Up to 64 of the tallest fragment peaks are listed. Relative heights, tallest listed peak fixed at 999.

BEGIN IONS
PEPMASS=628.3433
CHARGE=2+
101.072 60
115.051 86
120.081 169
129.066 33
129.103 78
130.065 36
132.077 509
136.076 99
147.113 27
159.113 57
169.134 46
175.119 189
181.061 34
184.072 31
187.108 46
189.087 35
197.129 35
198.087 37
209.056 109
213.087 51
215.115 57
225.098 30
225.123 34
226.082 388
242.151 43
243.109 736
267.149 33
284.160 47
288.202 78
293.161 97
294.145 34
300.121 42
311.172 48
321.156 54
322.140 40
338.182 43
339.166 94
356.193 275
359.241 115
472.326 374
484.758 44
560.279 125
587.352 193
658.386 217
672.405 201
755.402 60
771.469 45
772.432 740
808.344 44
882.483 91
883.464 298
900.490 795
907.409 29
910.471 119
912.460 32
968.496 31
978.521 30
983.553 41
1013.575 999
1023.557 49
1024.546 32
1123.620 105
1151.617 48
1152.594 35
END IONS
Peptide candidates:
* NQLQNADLALR (99%)
Monoisotopic mass: 1254.6680 Da
Matched intensity: 68%
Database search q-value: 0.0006
From protein: Clathrin heavy chain (Tb10.70.0830, Q38B01)
Protein positions: 342-352
Neutral mass: 1254.672 Da
Residues whose order the peaks leave open: N1-Q2
Peak labels: 175.119 is y1 | 288.202 is y2 | 359.241 is y3 | 472.326 is y4 | 587.352 is y5 | 658.386 is y6 | 772.432 is y7 | 900.490 is y8 | 1013.575 is y9 | 243.109 is b2 | 356.193 is b3 | 755.402 is y7-17 | 882.483 is y8-18 | 883.464 is y8-17 | 1123.620 is y10-18 | 225.098 is b2-18 | 226.082 is b2-17 | 338.182 is b3-18 | 339.166 is b3-17 | 215.115 is a2 | 242.151 is internal QL | 101.072 is Q immonium

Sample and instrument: Sample source (organism): Trypanosoma brucei. Experimental condition: material: cells; time: bloodstream form. Protease used: trypsin. Spectrometer: Q Exactive. Fragments with a clear isotope pattern were recalculated as singly charged ions.